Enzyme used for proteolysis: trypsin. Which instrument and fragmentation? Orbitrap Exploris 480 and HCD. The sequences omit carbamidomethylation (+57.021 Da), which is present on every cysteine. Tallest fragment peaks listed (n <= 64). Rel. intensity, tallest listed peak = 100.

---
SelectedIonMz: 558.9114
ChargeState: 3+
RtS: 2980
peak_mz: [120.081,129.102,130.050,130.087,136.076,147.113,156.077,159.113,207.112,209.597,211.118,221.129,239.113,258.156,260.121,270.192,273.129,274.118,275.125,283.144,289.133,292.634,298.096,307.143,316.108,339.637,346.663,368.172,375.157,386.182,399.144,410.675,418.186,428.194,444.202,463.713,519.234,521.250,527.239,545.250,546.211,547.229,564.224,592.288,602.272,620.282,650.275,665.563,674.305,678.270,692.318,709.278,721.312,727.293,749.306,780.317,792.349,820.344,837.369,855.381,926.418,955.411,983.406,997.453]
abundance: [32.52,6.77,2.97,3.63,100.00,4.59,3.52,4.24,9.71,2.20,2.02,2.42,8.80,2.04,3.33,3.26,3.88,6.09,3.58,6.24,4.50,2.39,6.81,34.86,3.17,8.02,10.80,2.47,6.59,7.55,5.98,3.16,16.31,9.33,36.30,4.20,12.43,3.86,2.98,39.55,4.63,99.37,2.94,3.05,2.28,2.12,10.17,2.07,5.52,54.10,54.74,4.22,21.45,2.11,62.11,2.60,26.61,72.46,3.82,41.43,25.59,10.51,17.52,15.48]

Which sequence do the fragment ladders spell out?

Given a precursor m/z of 558.9114 and a charge of 3+, the neutral mass equals 1673.712 Da.

Stepping through the y ions from the C-terminus, beginning from water plus a proton (19.018):
y1 147.113: +128.095 = K
y2 307.143: +160.030 = C(+57.02)
y3 444.202: +137.059 = H
y4 545.250: +101.048 = T
y5 692.318: +147.068 = F
y6 855.381: +163.063 = Y
y7 926.418: +71.037 = A
y8 997.453: +71.035 = A
Mass difference, last y ion to MH+: 677.27 = unidentified residues

b ladder from the N-terminus, baseline proton = 1.007:
b2 258.156: +257.149 = a mass that would fit E + K, or R + T
b3 418.186: +160.030 = C(+57.02)
b4 547.229: +129.043 = E
b5 678.270: +131.041 = M
b6 749.306: +71.036 = A
b7 820.344: +71.038 = A
b8 983.406: +163.062 = Y

Result: [gap 257.149]CEMAAYFTHCK, incomplete where a mass is shown.

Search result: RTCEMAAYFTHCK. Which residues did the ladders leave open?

257.149: RT, 257.149 by calculation
Calculated mass 1673.711 Da; observed 1673.712 Da.

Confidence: 99%
Labelled peaks: 120.081 immonium F | 129.102 y1-H2O | 130.087 y1-NH3 | 136.076 immonium Y | 147.113 y1 | 209.597 b3^2 | 211.118 internal TH-CO | 239.113 internal TH | 258.156 b2 | 273.129 y4^2 | 274.118 b4^2 | 289.133 y2-H2O | 298.096 internal HC | 307.143 y2 | 339.637 b5^2 | 346.663 y5^2 | 368.172 internal FTH-H2O | 375.157 b6^2 | 386.182 internal FTH | 399.144 internal THC | 410.675 b7^2 | 418.186 b3 | 428.194 y6^2 | 444.202 y3 | 463.713 y7^2 | 519.234 a4 | 527.239 y4-H2O | 545.250 y4 | 546.211 internal FTHC | 547.229 b4 | 650.275 a5 | 674.305 y5-H2O | 678.270 b5 | 692.318 y5 | 721.312 a6 | 749.306 b6 | 792.349 a7 | 820.344 b7 | 837.369 y6-H2O | 855.381 y6 | 926.418 y7 | 955.411 a8 | 983.406 b8 | 997.453 y8